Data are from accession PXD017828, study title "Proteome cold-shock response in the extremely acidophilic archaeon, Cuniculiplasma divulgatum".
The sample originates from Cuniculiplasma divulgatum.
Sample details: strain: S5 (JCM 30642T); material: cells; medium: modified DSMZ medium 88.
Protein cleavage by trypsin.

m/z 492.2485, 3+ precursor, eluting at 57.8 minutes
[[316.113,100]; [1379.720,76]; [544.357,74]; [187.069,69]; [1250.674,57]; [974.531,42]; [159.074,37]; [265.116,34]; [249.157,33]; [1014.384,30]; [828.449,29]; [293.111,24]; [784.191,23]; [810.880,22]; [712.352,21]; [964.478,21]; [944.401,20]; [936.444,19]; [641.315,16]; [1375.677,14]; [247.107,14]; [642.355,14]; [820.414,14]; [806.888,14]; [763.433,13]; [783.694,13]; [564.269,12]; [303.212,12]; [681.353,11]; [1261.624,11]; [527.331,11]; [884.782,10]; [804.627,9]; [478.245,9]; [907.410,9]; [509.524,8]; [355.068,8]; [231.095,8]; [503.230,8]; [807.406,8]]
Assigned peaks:
478.245 → y4
641.315 → y5
712.352 → y6
1261.624 → y11
1375.677 → y12
Call: VNLAETLAYTTEK, carrying a sodium ion in place of a proton (+21.982 Da) at an undetermined site, low